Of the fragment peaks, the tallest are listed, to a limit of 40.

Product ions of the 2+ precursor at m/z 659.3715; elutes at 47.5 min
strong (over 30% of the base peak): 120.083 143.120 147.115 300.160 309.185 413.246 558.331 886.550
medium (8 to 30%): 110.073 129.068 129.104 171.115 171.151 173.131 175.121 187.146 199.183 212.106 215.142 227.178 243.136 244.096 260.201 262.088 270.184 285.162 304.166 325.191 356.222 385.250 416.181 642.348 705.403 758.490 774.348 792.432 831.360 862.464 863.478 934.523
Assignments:
* 129.104 = y1-H2O
* 143.120 = a2
* 147.115 = y1
* 171.115 = b2
* 260.201 = y2
* 285.162 = b3
* 758.490 = y7
* 886.550 = y9
Putative IDs:
  GINM(ox)GAANSILIK [probable, 90%]
Mods: oxidation on M4 | Theoretical neutral mass: 1316.7122 Da | Precursor mass error: +12.3 ppm | Matched intensity: 20% | Measured neutral mass: 1316.728 Da | Order not fixed by the main ion series: G1-I2, G5-A6, A7-L11

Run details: Conditions of this sample: material: bacterial cells; medium: meat simulation medium; time: exponential growth phase. The protease used was trypsin. How were the spectra acquired? On Q Exactive HF-X, using HCD.